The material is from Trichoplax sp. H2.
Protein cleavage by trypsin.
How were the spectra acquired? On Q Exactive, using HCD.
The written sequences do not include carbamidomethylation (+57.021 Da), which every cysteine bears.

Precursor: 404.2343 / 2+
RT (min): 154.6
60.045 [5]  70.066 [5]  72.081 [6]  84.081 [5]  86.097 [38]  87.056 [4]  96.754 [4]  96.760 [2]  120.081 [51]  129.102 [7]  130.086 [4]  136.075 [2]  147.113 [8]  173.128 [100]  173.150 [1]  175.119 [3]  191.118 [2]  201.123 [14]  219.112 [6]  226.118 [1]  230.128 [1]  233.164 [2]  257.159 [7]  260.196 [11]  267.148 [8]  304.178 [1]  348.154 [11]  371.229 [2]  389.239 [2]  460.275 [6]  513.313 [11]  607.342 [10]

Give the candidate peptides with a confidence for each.
SLFAELK
Est. probability: 0.98

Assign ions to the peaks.
mz,ion
147.11,y1 +K
260.20,y2 +L
389.24,y3 +E
460.28,y4 +A
607.34,y5 +F
304.18,y5(2+)
201.12,b2 +SL
129.10,y1-18
130.09,y1-17
371.23,y3-18
60.05,a1
173.13,a2
191.12,internal FA-28
219.11,internal FA
348.15,internal FAE
84.08,K-17 immonium
86.10,L/I immonium
120.08,F immonium